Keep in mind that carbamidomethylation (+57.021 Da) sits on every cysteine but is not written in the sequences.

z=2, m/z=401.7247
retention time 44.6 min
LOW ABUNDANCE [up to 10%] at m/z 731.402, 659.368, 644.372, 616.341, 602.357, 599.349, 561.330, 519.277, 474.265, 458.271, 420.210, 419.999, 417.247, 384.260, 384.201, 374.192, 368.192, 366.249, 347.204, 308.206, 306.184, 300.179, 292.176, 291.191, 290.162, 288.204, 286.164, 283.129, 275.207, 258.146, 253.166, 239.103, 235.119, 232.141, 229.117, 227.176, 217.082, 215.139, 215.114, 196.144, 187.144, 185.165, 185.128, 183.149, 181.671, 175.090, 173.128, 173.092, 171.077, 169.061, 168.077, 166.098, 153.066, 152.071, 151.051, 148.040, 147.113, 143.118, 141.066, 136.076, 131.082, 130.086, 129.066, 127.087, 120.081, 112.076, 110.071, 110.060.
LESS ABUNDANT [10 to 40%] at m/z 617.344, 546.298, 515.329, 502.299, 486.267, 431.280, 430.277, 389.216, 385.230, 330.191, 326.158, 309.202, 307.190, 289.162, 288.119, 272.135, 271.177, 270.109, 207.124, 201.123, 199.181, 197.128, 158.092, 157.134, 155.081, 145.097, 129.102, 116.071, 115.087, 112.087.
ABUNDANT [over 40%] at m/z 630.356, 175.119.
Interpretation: ATDLLGGR (very strong, 99%)
Mods: none; Molecular formula: C33H59N11O12; Calculated monoisotopic mass: 801.4345 Da; Intensity explained: 33%; Backbone bonds with an ion: 6 of 7; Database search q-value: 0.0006; Protein's organism: Mycobacterium tuberculosis; Measured neutral mass: 801.435 Da
Peak identities: 112.087 = imm(R-NH3), 145.097 = a2, 155.081 = b2-H2O, 158.092 = y1-NH3, 173.092 = b2, 175.119 = y1, 215.114 = y2-NH3, 232.141 = y2, 270.109 = b3-H2O, 272.135 = y3-NH3, 288.119 = b3, 289.162 = y3, 515.329 = y5, 630.356 = y6, 731.402 = y7

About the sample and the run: The sample material stems from Mycobacterium tuberculosis H37Rv. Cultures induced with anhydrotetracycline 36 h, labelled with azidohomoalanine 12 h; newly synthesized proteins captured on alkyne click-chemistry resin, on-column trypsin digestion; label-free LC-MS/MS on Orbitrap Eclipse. Digestion protease: trypsin. The peptides were measured on Orbitrap Eclipse.